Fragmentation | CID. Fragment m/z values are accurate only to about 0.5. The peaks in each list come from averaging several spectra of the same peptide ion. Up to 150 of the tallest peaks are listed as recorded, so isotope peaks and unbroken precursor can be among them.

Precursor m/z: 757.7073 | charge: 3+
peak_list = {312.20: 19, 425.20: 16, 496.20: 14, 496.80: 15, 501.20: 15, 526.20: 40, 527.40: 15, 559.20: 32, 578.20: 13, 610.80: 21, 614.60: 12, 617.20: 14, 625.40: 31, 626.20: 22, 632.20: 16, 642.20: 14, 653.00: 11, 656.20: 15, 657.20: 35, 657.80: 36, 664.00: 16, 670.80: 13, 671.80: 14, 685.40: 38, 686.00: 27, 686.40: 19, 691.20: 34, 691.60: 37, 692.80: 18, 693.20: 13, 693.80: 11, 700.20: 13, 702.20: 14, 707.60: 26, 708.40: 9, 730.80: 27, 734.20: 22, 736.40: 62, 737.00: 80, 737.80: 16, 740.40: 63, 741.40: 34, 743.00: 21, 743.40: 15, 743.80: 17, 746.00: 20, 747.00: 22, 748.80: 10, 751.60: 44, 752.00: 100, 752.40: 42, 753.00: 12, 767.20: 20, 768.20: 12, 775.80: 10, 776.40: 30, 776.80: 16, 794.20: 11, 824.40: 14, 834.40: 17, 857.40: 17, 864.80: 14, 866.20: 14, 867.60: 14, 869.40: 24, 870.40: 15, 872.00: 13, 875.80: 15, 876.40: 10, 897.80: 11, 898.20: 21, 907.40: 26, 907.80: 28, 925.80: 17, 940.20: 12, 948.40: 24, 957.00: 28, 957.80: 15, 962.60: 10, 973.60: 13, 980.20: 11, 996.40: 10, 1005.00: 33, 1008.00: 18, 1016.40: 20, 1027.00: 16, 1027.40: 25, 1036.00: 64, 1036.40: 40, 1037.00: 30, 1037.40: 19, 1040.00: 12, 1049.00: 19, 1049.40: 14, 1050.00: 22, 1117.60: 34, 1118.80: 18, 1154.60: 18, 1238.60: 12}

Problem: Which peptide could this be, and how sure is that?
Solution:
#1 SLGTVM(+15.99)DHTPVTFEDVTIHR: almost certain, 99%

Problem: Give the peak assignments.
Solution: 312.20 is y2 +HR, 425.20 is y3 +I, 526.20 is y4 +T, 625.40 is y5 +V, 740.40 is y6 +D, 869.40 is y7 +E, 1016.40 is y8 +F, 1117.60 is y9 +T, 657.80 is y11^2 +PV, 776.40 is y13^2 +HT, 907.40 is y15^2 +M(+15.99)D, 957.00 is y16^2 +V, 1036.00 is y18^2 +GT, 691.20 is y18^3, 857.40 is b8, 1154.60 is b11 +TPV, 1049.00 is b19^2, 752.00 is precursor-H2O^3, 741.40 is y6 iso1, 870.40 is y7 iso1

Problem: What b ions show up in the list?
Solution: b8, b11 and b19.